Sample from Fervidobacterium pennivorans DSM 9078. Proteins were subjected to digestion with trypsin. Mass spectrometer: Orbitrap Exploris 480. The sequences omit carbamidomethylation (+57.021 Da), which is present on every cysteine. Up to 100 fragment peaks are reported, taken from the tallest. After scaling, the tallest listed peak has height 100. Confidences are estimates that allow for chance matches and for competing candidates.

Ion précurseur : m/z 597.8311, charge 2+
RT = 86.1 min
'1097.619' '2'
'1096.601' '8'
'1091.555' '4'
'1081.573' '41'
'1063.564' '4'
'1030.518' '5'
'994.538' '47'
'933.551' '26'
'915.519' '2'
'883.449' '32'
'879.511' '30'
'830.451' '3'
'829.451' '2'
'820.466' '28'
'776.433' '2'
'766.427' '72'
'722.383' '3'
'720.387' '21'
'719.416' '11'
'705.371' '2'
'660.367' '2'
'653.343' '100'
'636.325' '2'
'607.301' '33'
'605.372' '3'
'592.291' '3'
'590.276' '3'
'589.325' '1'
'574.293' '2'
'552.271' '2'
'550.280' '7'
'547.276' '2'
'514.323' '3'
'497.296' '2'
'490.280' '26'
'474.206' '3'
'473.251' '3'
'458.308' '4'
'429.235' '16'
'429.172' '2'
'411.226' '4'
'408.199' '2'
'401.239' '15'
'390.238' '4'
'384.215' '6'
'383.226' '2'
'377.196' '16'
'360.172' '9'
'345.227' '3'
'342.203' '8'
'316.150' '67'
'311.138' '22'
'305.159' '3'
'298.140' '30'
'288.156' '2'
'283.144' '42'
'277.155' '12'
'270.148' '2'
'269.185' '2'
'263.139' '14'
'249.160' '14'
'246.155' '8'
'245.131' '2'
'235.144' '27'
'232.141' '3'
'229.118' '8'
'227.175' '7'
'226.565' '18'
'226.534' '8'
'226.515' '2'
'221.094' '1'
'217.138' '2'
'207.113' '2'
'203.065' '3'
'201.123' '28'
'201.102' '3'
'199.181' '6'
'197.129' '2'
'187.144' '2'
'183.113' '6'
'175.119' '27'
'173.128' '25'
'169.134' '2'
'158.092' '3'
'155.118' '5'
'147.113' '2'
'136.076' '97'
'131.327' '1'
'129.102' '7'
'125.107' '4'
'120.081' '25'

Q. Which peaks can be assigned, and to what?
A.
- 175.119: y1+
- 246.155: y2+
- 377.196: y3+
- 490.280: y4+
- 653.343: y5+
- 766.427: y6+
- 879.511: y7+
- 994.538: y8+
- 1081.573: y9+
- 201.123: b2+
- 316.150: b3+
- 429.235: b4+
- 158.092: y1-NH3+
- 360.172: y3-NH3+
- 473.251: y4-NH3+
- 1063.564: y9-H2O+
- 183.113: b2-H2O+
- 298.140: b3-H2O+
- 411.226: b4-H2O+
- 173.128: a2+
- 288.156: a3+
- 401.239: a4+
- 199.181: internal LL-CO
- 203.065: internal SD
- 217.138: internal IM-CO
- 227.175: internal LL
- 229.118: internal DL
- 245.131: internal IM
- 249.160: internal LY-CO
- 277.155: internal LY
- 342.203: internal DLL
- 390.238: internal LLY
- 136.076: Y immonium

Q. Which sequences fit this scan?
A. LSDLLYIMAR
Confidence: 0.99
Likely co-fragmented peptide: VYLTNFLIGR, 2+, precursor 598.35. Ions: y2+ 232.141, b2+ 263.139, y3+ 345.227, y4+ 458.308, y5+ 605.372, y6+ 719.416, y7+ 820.466, y8+ 933.551